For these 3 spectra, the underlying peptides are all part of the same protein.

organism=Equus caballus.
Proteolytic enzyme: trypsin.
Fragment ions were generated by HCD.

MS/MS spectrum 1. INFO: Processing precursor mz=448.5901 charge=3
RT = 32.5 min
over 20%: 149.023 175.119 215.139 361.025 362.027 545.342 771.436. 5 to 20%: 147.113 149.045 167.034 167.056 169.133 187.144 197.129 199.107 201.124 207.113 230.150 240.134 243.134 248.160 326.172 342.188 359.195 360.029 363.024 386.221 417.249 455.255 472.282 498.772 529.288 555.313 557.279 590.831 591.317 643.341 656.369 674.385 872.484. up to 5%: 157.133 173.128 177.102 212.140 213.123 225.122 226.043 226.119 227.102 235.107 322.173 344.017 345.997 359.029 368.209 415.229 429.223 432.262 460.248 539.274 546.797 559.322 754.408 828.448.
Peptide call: TKELTPELREK
Conf.: very strong, 99%
Alternatives: none close
Peaks accounted for: y1 at 147.113; b2-H2O at 212.140; b2-NH3 at 213.123; b2 at 230.150; b3 at 359.195; y6++ at 386.221; y3-NH3 at 415.229; y3 at 432.262; b4-NH3 at 455.255; b4 at 472.282; y4 at 545.342; b5-H2O at 555.313; y5-H2O at 656.369; y5 at 674.385; y6-NH3 at 754.408; y6 at 771.436; y7 at 872.484

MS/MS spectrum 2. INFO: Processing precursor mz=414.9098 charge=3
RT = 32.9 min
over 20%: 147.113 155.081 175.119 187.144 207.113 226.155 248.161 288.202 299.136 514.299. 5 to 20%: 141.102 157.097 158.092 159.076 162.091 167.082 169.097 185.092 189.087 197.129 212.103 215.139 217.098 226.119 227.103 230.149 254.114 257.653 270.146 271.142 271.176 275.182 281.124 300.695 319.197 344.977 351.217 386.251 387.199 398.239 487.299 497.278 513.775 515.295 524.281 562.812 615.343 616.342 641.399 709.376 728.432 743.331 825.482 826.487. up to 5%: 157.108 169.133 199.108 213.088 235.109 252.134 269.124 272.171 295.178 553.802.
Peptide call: RTKELTPELR
Conf.: very strong, 99%
Alternatives: none close
Peaks accounted for: y1-H2O at 157.108; y1-NH3 at 158.092; y1 at 175.119; y4++ at 257.653; y2-NH3 at 271.176; y2 at 288.202; b3 at 386.251; a4 at 487.299; b4-H2O at 497.278; y4 at 514.299; b4 at 515.295; y5 at 615.343; y6 at 728.432; b7 at 826.487

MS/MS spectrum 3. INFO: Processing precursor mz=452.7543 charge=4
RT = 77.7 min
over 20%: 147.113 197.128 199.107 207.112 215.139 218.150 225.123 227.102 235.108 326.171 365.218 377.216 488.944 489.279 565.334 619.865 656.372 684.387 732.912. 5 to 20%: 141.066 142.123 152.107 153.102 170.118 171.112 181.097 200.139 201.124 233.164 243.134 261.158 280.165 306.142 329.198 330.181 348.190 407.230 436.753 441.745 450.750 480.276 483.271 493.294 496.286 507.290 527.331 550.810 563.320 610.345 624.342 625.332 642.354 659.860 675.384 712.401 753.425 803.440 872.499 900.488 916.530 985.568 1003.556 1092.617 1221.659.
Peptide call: ELTPELREKFISFAK
Conf.: very strong, 99%
Alternatives: none close
Peaks accounted for: y1 at 147.113; int(TP-CO) at 171.112; int(TP-H2O) at 181.097; int(TP) at 199.107; y2-H2O at 200.139; y2-NH3 at 201.124; int(SF-CO) at 207.112; a2 at 215.139; y2 at 218.150; b2-H2O at 225.123; int(PE) at 227.102; int(FI-CO) at 233.164; int(SF) at 235.108; b2 at 243.134; int(FI) at 261.158; b3-H2O at 326.171; y3-NH3 at 348.190; y3 at 365.218; y12+++ at 488.944; y12+++ M+1 at 489.279; int(PELR) at 496.286; int(LREK) at 527.331; y9++ at 563.320; y5 at 565.334; y10++ at 619.865; int(PELRE) at 625.332; y11-H2O++ at 675.384; y11++ at 684.387; y6 at 712.401; y12++ at 732.912; int(PELREK) at 753.425

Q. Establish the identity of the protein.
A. Lipocalin 2 (LCN2, A0A9L0SLH9).

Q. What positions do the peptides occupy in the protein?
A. RTKELTPELR (268-277), TKELTPELREK (269-279), ELTPELREKFISFAK (271-285).

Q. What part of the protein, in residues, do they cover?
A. Coverage = 18/307 residues = 6%.